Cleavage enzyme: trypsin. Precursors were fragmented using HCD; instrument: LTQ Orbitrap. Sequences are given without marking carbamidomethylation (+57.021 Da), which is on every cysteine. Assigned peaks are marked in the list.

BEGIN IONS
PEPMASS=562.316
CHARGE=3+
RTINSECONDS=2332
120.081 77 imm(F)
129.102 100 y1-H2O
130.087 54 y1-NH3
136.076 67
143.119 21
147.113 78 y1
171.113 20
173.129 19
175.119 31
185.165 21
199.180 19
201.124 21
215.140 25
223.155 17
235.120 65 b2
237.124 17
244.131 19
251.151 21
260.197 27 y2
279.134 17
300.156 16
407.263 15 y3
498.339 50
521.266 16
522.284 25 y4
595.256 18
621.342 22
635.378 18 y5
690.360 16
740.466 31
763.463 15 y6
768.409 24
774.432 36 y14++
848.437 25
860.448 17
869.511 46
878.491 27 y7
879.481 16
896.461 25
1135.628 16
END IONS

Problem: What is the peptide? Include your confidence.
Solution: HPTSIGTIDKIDFLK
ID confidence: firm

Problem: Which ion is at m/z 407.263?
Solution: m/z 407.263 represents y3, namely the last 3 residues (FLK), charge 1+.

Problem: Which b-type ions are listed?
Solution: b2.

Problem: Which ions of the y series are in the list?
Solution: y1, y2, y3, y4, y5, y6, y7 and y14.